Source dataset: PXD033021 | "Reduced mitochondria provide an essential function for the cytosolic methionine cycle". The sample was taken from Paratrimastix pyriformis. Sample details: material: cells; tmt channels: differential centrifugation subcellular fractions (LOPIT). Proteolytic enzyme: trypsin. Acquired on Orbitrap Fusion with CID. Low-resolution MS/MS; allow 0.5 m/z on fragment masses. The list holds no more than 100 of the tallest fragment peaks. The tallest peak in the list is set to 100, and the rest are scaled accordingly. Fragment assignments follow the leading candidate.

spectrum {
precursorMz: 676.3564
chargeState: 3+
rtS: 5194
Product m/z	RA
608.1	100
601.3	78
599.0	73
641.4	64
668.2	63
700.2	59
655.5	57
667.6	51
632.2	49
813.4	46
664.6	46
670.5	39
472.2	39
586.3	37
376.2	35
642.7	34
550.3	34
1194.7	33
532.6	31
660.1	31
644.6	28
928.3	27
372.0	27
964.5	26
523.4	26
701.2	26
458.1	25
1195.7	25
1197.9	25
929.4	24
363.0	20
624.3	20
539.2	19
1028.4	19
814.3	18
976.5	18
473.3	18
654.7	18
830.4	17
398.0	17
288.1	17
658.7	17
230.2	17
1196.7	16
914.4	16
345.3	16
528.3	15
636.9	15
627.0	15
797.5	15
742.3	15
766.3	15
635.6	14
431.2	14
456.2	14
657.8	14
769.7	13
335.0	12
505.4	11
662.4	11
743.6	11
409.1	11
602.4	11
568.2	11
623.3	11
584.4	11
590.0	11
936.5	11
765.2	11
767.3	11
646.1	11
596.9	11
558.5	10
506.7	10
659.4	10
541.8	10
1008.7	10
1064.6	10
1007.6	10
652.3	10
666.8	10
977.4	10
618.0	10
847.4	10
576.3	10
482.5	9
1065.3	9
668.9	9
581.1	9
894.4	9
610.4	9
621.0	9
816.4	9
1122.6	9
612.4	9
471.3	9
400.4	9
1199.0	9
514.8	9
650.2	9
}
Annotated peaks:
335.0,y2 +C[+57.0215]R
472.2,y3 +H
601.3,y4 +E
700.2,y5 +V
813.4,y6 +L
914.4,y7 +T
1028.4,y8 +N
514.8,y8^2
550.3,y9^2 +A
400.4,b2 +[+229.1629]-AV
471.3,b3 +A
528.3,b4 +G
641.4,b5 +I
742.3,b6 +T
664.6,b12^2
655.5,b12-H2O^2
599.0,b11-H2O^2 or y10-H2O^2
608.1,b11^2 or y10^2
670.5,prec-H2O^3
602.4,y4 iso1
701.2,y5 iso1
Candidate peptides:
1. [+229.1629]-AVAGITADANTLVEHC[+57.0215]R, 99%
Mods: a TMT 6/10/11-plex tag on the N-terminus and carbamidomethylation on C16 | Calculated monoisotopic mass: 2026.0469 Da | Error: +0.2 ppm | Cleavages seen: 13 of 16 | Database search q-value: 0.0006 | From protein: Proteasome subunit alpha type (PAPYR_10613, A0ABQ8UAK2) | Observed mass: 2026.047 Da | Peptide ends: one end was not made by the enzyme | Residues the ladder does not order: A1-V2, A7-D8, C16-R17